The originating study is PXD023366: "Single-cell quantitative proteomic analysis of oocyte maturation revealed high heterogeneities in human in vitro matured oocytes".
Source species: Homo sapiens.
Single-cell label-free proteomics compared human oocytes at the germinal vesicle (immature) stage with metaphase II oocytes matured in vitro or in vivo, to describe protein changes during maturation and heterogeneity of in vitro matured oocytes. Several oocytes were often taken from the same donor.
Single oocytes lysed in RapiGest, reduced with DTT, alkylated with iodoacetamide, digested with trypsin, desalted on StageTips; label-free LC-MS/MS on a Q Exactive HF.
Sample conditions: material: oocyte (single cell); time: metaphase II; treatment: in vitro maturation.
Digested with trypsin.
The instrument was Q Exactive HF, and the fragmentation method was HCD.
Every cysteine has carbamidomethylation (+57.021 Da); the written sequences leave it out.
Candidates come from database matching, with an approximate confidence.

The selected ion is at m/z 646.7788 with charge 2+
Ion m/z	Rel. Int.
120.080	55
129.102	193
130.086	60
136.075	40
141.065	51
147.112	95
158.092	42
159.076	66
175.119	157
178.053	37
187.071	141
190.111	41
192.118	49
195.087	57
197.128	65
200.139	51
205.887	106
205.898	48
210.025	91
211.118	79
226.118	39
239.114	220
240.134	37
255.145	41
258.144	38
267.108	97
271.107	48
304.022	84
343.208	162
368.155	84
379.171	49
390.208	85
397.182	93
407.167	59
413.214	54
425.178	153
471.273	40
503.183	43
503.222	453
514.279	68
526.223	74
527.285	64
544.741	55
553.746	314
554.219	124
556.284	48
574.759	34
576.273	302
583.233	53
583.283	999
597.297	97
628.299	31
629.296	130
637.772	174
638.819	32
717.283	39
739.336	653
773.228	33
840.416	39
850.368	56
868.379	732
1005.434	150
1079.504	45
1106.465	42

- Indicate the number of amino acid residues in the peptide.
  It contains 11 residues.

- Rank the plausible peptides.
  #1 GETHEYGENTR | high, 99%

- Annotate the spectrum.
  136.075 imm. Y
158.092 y1-NH3
159.076 a2
175.119 y1
187.071 b2
211.118 int. TH-CO
239.114 int. TH
267.108 int. HE
368.155 int. ETH
390.208 y3
397.182 a4
407.167 b4-H2O
425.178 b4
503.222 y8(2+)
526.223 a5
544.741 y9-H2O(2+)
553.746 y9(2+)
554.219 b5
576.273 y5
637.772 prec-H2O(2+)
717.283 b6
739.336 y6
850.368 y7-H2O
868.379 y7
1005.434 y8

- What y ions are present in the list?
  y1, y3, y5, y6, y7, y8 and y9.

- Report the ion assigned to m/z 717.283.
  It is b6 at m/z 717.283: the first 6 residues (GETHEY), charge 1+.

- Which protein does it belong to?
  Zinc finger protein 840 (ZNF840P, A6NDX5), residues 176 to 186.